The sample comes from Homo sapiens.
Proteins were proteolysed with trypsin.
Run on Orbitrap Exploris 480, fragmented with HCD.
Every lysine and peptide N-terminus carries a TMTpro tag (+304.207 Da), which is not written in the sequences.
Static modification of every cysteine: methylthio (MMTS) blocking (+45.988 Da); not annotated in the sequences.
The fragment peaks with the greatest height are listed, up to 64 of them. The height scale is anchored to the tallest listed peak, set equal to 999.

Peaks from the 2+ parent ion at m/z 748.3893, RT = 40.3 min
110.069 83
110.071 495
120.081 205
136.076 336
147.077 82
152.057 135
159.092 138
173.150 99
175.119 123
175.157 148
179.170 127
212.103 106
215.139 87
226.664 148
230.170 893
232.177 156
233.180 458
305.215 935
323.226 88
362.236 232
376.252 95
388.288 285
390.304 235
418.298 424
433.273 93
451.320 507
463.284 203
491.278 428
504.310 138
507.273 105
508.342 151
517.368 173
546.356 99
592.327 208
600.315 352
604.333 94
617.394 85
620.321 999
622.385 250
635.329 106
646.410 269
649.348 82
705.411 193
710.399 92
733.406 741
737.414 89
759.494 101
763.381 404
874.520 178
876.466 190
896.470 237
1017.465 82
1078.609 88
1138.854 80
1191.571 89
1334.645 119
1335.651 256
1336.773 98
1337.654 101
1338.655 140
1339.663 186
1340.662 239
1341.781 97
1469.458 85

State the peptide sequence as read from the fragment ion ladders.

Precursor m/z = 748.3893, charge = 2+, neutral mass = 1494.764 Da.

The y-ion series, read from the C-terminus, with a start of 19.018 (water plus a proton):
y1 451.320: +432.302 = K(+304.21)
y2 600.315: +148.995 = C(+45.99)
y3 763.381: +163.066 = Y
y4 876.466: +113.085 = L/I
Remaining mass between the last y ion and MH+: 619.31 = a gap, not read here

b series, N-terminal end first, starting from the mass of a proton (1.007):
b(n) 491.278: +490.271 = a gap that may be W, or A + D, or E + G, after taking off the terminal +304.21 (this step gives no order)
b(n) 620.321: +129.043 = E
b(n) 733.406: +113.085 = L/I
b(n) 896.470: +163.064 = Y
What is left from the last b ion to MH+ less water: 581.29 = a gap that may be C(+45.99) + K(+304.21) (this step gives no order)

Together the steps give [gap 490.271]ELYCK, with each open stretch written as its mass. Any L could be I.

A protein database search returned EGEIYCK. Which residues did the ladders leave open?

490.271: (+304.21)-EG, 490.271 by calculation
The peptide's calculated mass is 1494.771 Da.

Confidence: 90%
Competing matches: GEEIYCK [5%]
Peak annotations (first sequence): 136.08 = Imm-Y | 305.22 = intact tag | 451.32 = y1 | 463.28 = a2 | 491.28 = b2 | 592.33 = a3 | 600.32 = y2 | 620.32 = b3 | 705.41 = a4 | 733.41 = b4 | 763.38 = y3 | 876.47 = y4 | 896.47 = b5